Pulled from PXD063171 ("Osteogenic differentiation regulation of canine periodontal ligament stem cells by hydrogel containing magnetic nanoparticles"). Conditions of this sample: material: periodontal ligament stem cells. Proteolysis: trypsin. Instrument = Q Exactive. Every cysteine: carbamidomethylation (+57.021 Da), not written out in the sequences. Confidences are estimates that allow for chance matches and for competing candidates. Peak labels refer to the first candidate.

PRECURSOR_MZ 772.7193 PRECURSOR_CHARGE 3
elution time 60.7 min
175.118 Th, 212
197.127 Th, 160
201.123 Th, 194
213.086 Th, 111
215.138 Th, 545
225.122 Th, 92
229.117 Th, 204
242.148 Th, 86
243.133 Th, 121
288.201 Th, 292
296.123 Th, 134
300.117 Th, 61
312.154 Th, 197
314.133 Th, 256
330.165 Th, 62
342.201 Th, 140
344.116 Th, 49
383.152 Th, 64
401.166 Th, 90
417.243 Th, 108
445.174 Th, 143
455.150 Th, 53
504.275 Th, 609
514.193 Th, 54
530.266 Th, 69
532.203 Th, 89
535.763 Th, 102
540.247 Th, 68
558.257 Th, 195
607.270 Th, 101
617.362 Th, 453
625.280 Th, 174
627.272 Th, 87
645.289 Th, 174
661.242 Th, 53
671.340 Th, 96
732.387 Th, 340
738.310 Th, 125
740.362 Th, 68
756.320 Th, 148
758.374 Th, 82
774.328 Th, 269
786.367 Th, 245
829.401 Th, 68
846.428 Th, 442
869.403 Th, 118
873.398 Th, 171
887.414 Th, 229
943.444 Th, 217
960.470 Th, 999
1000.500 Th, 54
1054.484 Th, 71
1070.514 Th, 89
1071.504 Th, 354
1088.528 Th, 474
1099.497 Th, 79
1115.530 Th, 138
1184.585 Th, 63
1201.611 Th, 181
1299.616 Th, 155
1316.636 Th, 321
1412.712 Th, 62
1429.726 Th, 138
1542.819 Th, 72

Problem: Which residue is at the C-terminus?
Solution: R = arginine.

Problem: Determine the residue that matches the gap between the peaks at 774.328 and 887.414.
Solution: A gap of 113.086 fits leucine or isoleucine (L/I), residue mass 113.084.

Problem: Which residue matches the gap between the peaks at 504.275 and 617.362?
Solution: Observed 113.087, residue mass 113.084, matched to leucine or isoleucine (L/I).

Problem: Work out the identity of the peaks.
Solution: 175.118 -> y1 +R | 288.201 -> y2 +L | 417.243 -> y3 +E | 504.275 -> y4 +S | 617.362 -> y5 +I | 732.387 -> y6 +D | 846.428 -> y7 +N | 960.470 -> y8 +N | 1088.528 -> y9 +Q | 1201.611 -> y10 +L | 1316.636 -> y11 +D | 1429.726 -> y12 +L | 243.133 -> b2 +EI | 330.165 -> b3 +S | 774.328 -> b7 | 887.414 -> b8 +L | 1000.500 -> b9 +L | 1115.530 -> b10 +D | 829.401 -> y7-NH3 | 943.444 -> y8-NH3 | 1070.514 -> y9-H2O | 1071.504 -> y9-NH3 | 535.763 -> y9-H2O 2+ | 1184.585 -> y10-NH3 | 1299.616 -> y11-NH3 | 225.122 -> b2-H2O | 312.154 -> b3-H2O | 625.280 -> b6-H2O | 756.320 -> b7-H2O | 869.403 -> b8-H2O | 215.138 -> a2 | 201.123 -> internal IS | 213.086 -> internal PD | 229.117 -> internal LD | 242.148 -> internal LQ | 296.123 -> internal PDT-H2O | 300.117 -> internal SPD | 314.133 -> internal PDT | 342.201 -> internal LLD | 344.116 -> internal NND | 401.166 -> internal SPDT | 445.174 -> internal PDTM | 558.257 -> internal PDTML | 671.340 -> internal PDTMLL

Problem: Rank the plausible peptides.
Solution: EISPDTMLLDLQNNDISELR 99%

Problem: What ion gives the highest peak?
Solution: The peak at m/z 960.470 is y8: the last 8 residues (NNDISELR), charge 1+.